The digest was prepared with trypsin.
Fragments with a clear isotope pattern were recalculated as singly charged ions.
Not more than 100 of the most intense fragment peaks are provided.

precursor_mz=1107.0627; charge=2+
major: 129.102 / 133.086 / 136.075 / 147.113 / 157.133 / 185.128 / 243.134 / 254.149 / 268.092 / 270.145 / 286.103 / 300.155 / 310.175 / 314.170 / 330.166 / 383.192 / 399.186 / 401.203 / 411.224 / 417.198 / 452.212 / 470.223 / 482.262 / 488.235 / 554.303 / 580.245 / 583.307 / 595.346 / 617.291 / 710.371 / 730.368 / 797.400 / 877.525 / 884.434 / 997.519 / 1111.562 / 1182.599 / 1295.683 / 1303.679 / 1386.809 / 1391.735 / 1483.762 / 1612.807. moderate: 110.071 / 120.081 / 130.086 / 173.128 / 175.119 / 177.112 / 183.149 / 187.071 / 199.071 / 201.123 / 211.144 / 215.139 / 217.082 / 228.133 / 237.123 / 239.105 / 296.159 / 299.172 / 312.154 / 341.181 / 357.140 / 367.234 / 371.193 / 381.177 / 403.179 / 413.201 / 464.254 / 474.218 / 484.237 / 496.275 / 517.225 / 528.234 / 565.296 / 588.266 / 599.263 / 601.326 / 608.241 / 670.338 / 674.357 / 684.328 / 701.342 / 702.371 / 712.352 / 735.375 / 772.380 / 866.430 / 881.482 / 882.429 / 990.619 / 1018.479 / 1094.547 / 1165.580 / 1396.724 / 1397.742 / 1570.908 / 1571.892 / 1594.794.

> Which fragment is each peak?
147.113  y1+
310.175  y2+
411.224  y3+
482.262  y4+
595.346  y5+
710.371  y6+
797.400  y7+
884.434  y8+
997.519  y9+
1111.562  y10+
1182.599  y11+
1295.683  y12+
1396.724  y13+
1483.762  y14+
1612.807  y15+
185.128  b2+
314.170  b3+
401.203  b4+
488.235  b5+
730.368  b7+
129.102  y1-H2O+
130.086  y1-NH3+
464.254  y4-H2O+
866.430  y8-H2O+
1165.580  y11-NH3+
1594.794  y15-H2O+
296.159  b3-H2O+
383.192  b4-H2O+
470.223  b5-H2O+
583.307  b6-H2O+
712.352  b7-H2O+
157.133  a2+
702.371  a7+
173.128  internal-SI-CO
199.071  internal-ES-H2O
201.123  internal-SI
215.139  internal-TL
217.082  internal-ES
228.133  internal-NL
243.134  internal-IE
299.172  internal-LAN
300.155  internal-DIA
312.154  internal-IES-H2O
330.166  internal-IES
403.179  internal-LSSD
417.198  internal-IESS
136.075  immonium Y

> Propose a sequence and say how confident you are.
AIESSIESTLANLSSDIATYK - 99%

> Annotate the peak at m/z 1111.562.
m/z 1111.562 represents y10+, namely the last 10 residues (NLSSDIATYK), charge 1+.

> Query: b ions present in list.
b2, b3, b4, b5 and b7.